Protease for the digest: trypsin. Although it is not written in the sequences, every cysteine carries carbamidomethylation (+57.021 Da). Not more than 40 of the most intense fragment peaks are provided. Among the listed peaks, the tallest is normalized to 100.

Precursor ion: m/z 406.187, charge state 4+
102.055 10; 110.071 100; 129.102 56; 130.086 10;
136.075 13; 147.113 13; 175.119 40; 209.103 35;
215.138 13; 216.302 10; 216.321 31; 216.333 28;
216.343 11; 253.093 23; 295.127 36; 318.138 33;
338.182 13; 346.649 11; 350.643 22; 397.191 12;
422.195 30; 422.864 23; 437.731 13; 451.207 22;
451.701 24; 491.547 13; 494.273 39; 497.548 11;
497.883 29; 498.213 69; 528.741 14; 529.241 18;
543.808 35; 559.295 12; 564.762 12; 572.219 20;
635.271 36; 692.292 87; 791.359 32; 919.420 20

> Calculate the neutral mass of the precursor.
The m/z less the proton mass (1.00728), all multiplied by 4, is 1620.719 Da.

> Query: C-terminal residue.
The residue is arginine (R).

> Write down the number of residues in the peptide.
Peptide length = 13 residues.

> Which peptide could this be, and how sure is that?
IEDHAHQVGHCYR (almost certain)

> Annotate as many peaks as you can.
110.071 is H immonium, 692.292 is y_5+, 498.213 is y_3+, 175.119 is y_1+, 635.271 is y_4+, 209.103 is internal-HA, 318.138 is y_4++, 791.359 is y_6+, 422.195 is y_10+++, 451.701 is y_7-NH3++, 253.093 is internal-DH, 919.420 is y_7+, 528.741 is y_8++, 136.075 is Y immonium, 215.138 is a_2+, 338.182 is y_2+, 346.649 is y_5++, 102.055 is E immonium

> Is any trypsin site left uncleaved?
None present.

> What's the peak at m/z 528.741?
At m/z 528.741: y_8++, corresponding to the last 8 residues (HQVGHCYR), charge 2+.